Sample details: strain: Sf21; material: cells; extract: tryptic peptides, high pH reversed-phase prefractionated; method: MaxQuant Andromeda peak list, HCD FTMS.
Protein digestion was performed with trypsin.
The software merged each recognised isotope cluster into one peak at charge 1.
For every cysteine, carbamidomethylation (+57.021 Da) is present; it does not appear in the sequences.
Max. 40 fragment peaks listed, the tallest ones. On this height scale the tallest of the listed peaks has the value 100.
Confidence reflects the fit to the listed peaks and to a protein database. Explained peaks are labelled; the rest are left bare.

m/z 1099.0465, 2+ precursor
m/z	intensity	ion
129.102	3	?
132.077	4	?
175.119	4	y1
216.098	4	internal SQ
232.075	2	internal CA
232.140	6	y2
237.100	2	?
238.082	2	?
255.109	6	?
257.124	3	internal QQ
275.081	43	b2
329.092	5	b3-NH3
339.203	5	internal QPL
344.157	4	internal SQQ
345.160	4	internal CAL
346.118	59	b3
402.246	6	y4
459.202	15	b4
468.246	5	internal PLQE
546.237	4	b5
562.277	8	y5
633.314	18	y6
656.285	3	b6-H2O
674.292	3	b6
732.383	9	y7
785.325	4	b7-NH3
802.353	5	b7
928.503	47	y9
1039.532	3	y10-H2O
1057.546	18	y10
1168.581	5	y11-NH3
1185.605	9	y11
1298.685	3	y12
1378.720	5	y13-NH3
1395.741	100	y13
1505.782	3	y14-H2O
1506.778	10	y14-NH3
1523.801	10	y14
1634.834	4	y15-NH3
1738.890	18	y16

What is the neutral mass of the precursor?
Take the m/z, subtract 1.00728, multiply what remains by 2, and you get 2196.078 Da.

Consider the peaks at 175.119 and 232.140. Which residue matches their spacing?
Peak-to-peak difference 57.021; matches glycine (G), residue mass 57.021.

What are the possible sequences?
NCALSQQPLQEPVVACGLGR (99%)